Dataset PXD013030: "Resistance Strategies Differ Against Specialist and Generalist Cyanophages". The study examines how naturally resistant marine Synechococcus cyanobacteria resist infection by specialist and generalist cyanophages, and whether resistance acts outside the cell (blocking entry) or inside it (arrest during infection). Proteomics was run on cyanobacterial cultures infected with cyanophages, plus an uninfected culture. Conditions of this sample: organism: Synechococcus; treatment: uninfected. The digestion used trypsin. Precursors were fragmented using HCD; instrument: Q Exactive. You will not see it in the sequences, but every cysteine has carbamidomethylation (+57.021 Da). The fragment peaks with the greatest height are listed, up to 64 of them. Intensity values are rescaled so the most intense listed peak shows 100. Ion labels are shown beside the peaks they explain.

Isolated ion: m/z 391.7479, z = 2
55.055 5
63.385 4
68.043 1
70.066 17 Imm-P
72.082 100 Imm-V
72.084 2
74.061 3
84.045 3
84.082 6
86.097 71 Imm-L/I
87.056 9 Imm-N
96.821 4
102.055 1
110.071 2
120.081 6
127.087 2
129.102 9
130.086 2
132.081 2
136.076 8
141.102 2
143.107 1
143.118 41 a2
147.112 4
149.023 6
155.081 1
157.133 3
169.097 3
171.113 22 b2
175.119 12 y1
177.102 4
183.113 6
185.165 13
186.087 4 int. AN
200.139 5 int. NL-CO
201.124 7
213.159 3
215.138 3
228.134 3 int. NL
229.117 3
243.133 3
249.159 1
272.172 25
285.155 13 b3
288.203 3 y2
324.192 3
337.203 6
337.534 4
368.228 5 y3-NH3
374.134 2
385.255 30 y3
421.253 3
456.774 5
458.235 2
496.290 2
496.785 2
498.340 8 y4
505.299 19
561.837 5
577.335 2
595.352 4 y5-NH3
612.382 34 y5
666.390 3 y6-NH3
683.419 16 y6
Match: VANLPIR
Confidence: 99%
Modifications: none
Monoisotopic mass: 781.4810 Da
Error: +0.3 ppm
Termini: one end was not made by the enzyme